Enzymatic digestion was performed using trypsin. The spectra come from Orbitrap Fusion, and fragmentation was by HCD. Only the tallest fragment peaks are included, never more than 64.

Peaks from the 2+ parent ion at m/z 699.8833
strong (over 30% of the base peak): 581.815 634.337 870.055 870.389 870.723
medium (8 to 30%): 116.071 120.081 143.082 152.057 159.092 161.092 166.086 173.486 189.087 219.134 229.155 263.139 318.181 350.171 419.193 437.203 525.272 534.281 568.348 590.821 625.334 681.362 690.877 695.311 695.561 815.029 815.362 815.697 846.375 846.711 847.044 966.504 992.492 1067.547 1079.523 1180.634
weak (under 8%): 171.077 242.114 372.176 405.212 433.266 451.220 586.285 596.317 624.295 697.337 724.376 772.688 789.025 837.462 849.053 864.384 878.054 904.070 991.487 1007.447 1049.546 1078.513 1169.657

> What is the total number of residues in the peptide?
Number of residues: 12.

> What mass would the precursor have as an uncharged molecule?
1397.752 Da [(m/z − 1.00728) × 2].

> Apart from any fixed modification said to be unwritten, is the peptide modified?
No, none to report.

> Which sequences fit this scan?
NREPVQLETLSI
Reliability: high
Also possible: none found

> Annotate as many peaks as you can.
{"y2": 219.134, "y4": 433.266, "b9-H2O²⁺": 525.272, "b9²⁺": 534.281, "b10-H2O²⁺": 581.815, "b10²⁺": 590.821, "b5": 596.317, "b11-H2O²⁺": 625.334, "b11²⁺": 634.337, "parent-H2O²⁺": 690.877, "b6": 724.376, "b7": 837.462, "b8": 966.504, "b9-H2O": 1049.546, "b9": 1067.547, "b10": 1180.634}

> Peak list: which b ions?
b5, b6, b7, b8, b9, b10 and b11.

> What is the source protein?
Small nuclear ribonucleoprotein Sm D1 (SNRPD1, P62314), residues 49 to 60.

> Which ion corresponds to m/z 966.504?
The ion at m/z 966.504 is b8, corresponding to the first 8 residues (NREPVQLE), charge 1+.